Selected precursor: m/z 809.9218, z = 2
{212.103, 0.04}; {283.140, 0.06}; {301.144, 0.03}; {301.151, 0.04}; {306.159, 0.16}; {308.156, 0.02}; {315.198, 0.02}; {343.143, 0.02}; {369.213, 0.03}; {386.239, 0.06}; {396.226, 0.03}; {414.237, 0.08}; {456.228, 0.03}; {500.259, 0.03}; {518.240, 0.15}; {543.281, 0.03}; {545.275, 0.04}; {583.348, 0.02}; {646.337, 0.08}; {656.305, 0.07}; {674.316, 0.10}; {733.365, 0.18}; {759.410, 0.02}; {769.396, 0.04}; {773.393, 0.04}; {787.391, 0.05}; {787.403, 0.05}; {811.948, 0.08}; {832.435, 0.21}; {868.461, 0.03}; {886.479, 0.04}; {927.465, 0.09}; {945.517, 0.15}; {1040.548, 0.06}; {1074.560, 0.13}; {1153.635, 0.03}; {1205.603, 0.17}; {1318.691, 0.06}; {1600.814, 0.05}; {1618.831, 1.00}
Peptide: AGTALMEIVSKPDMR
Confidence: high
Mods: none
Molecular formula: C68H119N19O22S2
Monoisotopic mass: 1617.8218 Da
Source protein: Aspartyl/glutamyl-tRNA(Asn/Gln) amidotransferase subunit B (gatB, Q9A5L1)
Location: 159-173
Organism: Caulobacter vibrioides
Order taken from the database: A1-A4, P12-D13, M14-R15
Labelled peaks: 212.103: b3-18, 283.140: b4-18, 301.151: b4, 306.159: y2, 386.239: a5, 396.226: b5-18, 414.237: b5, 518.240: y4, 545.275: b6, 646.337: y5, 656.305: b7-18, 674.316: b7, 733.365: y6, 759.410: a8, 769.396: b8-18, 787.403: b8, 832.435: y7, 868.461: b9-18, 886.479: b9, 945.517: y8, 1074.560: y9, 1205.603: y10, 1318.691: y11, 1618.831: precursor

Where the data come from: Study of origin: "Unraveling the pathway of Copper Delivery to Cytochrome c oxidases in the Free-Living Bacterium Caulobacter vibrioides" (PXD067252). In terms of species, the sample is from Caulobacter vibrioides NA1000. Recorded for this sample: strain: NA1000; material: whole cells. Enzyme: trypsin. Measurements were performed with timsTOF Pro as the instrument.